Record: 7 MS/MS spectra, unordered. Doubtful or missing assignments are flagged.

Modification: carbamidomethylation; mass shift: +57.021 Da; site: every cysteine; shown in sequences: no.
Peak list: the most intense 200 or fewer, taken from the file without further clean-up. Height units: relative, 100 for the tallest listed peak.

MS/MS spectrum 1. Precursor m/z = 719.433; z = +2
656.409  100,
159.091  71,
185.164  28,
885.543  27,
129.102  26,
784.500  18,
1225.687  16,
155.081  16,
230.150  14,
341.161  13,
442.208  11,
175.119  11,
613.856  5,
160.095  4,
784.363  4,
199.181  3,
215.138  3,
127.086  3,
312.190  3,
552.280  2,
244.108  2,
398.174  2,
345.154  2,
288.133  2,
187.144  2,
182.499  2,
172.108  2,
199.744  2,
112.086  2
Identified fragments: 175.119 is y1 +R, 656.409 is y6, 784.500 is y7 +K, 885.543 is y8 +T, 1225.687 is y11 +PGW, 185.164 is a2, 127.086 is internal-PG-CO, 155.081 is internal-PG, 187.144 is internal-IT-CO, 215.138 is internal-IT, 230.150 is internal-TK, 244.108 is internal-GW, 288.133 is internal-WT, 312.190 is internal-PIT, 341.161 is internal-PGW, 345.154 is internal-GWT, 442.208 is internal-PGWT, 112.086 is imm(R-NH3), 159.091 is imm(W), 160.095 is imm(W) isotope
Best match: LVPGWTKPITIGR (confidence 0.90)

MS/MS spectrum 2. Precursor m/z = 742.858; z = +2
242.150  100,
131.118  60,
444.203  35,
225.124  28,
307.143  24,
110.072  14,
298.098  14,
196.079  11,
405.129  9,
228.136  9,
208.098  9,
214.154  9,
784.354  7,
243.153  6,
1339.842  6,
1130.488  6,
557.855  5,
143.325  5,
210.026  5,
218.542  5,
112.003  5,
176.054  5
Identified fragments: 307.143 is y2 +CK, 444.203 is y3 +H, 1130.488 is y9, 242.150 is b2 +LQ, 225.124 is b2-NH3, 214.154 is a2, 228.136 is internal-IN, 298.098 is internal-HC, 110.072 is imm(H), 243.153 is b2 isotope
Best match: LQINAQNCVHCK (confidence 0.90)

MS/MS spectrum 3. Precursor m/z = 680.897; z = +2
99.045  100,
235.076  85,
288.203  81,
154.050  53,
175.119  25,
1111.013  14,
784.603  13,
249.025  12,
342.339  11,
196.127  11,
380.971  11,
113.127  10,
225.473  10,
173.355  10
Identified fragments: 175.119 is y1 +R, 288.203 is y2 +L, 235.076 is b2 +SM(ox)
Best match: SM(ox)LLTLGLIDLR (confidence 0.90)

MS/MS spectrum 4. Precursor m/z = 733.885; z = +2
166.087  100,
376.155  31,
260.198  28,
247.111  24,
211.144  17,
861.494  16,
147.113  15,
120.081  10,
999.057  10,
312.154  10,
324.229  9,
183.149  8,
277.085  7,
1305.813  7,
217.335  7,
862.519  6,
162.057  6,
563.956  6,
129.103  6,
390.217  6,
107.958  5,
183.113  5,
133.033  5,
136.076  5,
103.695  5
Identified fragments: 147.113 is y1 +K, 260.198 is y2 +L, 247.111 is b2 +VM(ox), 376.155 is b3 +E, 129.103 is y1-H2O, 183.113 is b2-CH4SO, 312.154 is b3-CH4SO, 324.229 is internal-PLI, 136.076 is imm(Y)
Best match: VM(ox)EVMPLIYDLK (confidence 0.90)

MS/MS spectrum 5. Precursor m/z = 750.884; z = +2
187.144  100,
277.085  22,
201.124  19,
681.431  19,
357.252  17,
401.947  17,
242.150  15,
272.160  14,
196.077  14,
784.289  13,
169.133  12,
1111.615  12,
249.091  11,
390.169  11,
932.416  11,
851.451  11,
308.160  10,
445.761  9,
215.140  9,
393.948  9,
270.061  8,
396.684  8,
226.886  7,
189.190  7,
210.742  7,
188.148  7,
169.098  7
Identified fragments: 357.252 is y3 +PIK, 681.431 is y6 +PLN, 1111.615 is y10, 277.085 is b2 +M(ox)E, 390.169 is b3 +I, 249.091 is a2
Best match: M(ox)EIATEEPLNPIK (confidence 0.90)

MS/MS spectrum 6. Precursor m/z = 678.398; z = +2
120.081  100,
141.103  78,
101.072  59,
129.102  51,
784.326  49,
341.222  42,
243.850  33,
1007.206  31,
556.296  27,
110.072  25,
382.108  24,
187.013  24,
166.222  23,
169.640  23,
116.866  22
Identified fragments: 341.222 is y3 +PPK, 129.102 is y1-H2O, 101.072 is imm(Q)
Best match: KAQSLISLSSPPK (confidence 0.60)

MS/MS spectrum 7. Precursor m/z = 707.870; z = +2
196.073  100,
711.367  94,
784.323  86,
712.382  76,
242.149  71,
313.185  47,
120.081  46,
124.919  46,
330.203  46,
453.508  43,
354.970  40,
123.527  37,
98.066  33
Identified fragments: 711.367 is y6, 242.149 is b2 +LQ, 313.185 is b3 +A
Best match: LQALYDPINPDR (confidence 0.60); or IQALYDPINPDR (confidence 0.30)

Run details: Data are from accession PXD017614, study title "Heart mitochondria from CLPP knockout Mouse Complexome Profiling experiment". Biological source: Mus musculus. Cleaved with trypsin. Instrument for these spectra: Q Exactive. Fragments with a clear isotope pattern were recalculated as singly charged ions.